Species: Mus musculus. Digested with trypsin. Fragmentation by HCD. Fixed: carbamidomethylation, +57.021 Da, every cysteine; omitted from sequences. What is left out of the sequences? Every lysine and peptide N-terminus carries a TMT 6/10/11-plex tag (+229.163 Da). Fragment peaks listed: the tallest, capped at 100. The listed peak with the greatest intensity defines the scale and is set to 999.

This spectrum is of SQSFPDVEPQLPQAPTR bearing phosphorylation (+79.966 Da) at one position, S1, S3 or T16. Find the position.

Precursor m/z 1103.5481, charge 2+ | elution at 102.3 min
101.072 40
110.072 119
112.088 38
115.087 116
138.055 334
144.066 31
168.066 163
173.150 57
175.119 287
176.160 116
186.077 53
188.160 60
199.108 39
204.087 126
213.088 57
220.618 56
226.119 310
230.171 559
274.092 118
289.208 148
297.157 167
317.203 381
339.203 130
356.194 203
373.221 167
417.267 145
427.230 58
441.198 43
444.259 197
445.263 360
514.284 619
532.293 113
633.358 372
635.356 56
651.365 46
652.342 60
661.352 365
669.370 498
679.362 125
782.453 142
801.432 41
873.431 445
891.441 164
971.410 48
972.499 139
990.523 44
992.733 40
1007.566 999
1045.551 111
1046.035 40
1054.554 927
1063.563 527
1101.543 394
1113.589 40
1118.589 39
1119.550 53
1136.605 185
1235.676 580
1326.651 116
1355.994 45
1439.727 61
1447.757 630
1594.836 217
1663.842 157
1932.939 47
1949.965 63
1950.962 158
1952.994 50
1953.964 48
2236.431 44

The ions b1 at 317.203 and b2 at 445.263 fit S3 and not S1. A modification at S3 accounts for y9 at 1007.566, y11 at 1235.676 and y13 at 1447.757, whereas one at T16 does not. The site is S3, that is, SQS[Phospho]FPDVEPQLPQAPTR.

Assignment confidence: 99%
Assignments:
mz,ion
175.12,y1 +R
373.22,y3 +PT
444.26,y4 +A
669.37,y6 +PQ
782.45,y7 +L
1007.57,y9 +PQ
1136.61,y10 +E
1235.68,y11 +V
1447.76,y13 +PD
1594.84,y14 +F
317.20,b1 +S
445.26,b2 +Q
971.41,b6
356.19,y3-NH3
427.23,y4-NH3
651.37,y6-H2O
652.34,y6-NH3
1118.59,y10-H2O
1663.84,y15-H3PO4
514.28,b3-H3PO4
661.35,b4-H3PO4
873.43,b6-H3PO4
972.50,b7-H3PO4
1101.54,b8-H3PO4
1326.65,b10-H3PO4
289.21,a1
417.27,a2
1054.55,precursor-H3PO4++
199.11,internal-PT
213.09,internal-PD
226.12,internal-PQ
297.16,internal-PQA
339.20,internal-PQL
441.20,internal-PDVE
635.36,internal-PQLPQA
101.07,Q immonium
112.09,R-NH3 immonium
230.17,intact tag